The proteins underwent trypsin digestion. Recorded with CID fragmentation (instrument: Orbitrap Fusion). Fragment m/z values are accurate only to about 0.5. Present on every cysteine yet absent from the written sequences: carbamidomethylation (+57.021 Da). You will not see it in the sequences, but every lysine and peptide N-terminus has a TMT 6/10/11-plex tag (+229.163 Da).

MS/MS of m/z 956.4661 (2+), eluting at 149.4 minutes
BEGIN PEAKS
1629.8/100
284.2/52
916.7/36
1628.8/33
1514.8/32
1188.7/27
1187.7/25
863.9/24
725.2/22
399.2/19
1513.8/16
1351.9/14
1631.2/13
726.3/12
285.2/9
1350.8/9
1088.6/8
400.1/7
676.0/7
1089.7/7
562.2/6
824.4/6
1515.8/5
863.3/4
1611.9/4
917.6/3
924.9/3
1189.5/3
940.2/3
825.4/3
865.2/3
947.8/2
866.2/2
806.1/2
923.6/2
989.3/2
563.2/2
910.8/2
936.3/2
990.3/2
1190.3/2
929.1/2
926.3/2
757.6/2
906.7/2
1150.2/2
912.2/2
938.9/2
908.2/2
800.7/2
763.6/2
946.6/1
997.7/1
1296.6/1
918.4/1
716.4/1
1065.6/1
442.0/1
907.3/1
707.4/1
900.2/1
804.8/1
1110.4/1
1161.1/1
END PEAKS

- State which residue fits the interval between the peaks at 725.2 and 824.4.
  For a gap of 99.2, the match is valine (V), with residue mass 99.1.

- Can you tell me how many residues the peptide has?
  Residues: 14.

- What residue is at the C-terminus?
  Residue: alanine (A).

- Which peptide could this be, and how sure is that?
  - IEEDSWVVYYDPPA	confident, 99%

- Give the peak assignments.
  284.2: y3, 399.2: y4, 562.2: y5, 563.2: y5 isotope, 716.4: b4, 725.2: y6, 726.3: y6 isotope, 824.4: y7, 825.4: y7 isotope, 923.6: y8, 1088.6: b7, 1089.7: b7 isotope, 1187.7: b8, 1350.8: b9, 1513.8: b10, 1628.8: b11

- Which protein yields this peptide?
  Cathepsin B (PAPYR_7040, A0ABQ8UDW1), residues 1159 to 1172.

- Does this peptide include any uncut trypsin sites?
  Missed sites: 0.

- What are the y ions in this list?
  y3, y4, y5, y6, y7 and y8.